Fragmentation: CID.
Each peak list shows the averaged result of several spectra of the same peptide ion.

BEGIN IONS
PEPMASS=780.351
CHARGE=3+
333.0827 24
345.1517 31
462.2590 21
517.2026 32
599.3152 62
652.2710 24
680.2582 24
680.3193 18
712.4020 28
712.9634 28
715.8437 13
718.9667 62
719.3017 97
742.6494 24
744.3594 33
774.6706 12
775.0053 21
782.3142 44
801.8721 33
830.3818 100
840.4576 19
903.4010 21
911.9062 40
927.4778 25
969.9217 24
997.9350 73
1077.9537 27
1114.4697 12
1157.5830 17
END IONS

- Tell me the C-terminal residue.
  R, arginine.

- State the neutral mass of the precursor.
  With 1.00728 as the proton mass, (m/z − 1.00728) × 3 = 2338.031 Da.

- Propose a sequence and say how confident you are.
  LAC(cam)GDYGN(deam)GAMAETSQIHTSVR
Probability: 99%

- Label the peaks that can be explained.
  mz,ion
333.0827,C(cam)GD internal
345.1517,b3
462.2590,y4
517.2026,b5
599.3152,y5
652.2710,a6
680.2582,b6
680.3193,y12²⁺
712.4020,y6
715.8437,y13²⁺
718.9667,y20³⁺
719.3017,y20³⁺ iso1
742.6494,y21³⁺
744.3594,y14²⁺
774.6706,parent-NH3³⁺
775.0053,parent-NH3³⁺ iso1
801.8721,y15²⁺
830.3818,y16²⁺
840.4576,y7
903.4010,y17-NH3²⁺
911.9062,y17²⁺
927.4778,y8
997.9350,y19²⁺
1077.9537,y20²⁺
1157.5830,y10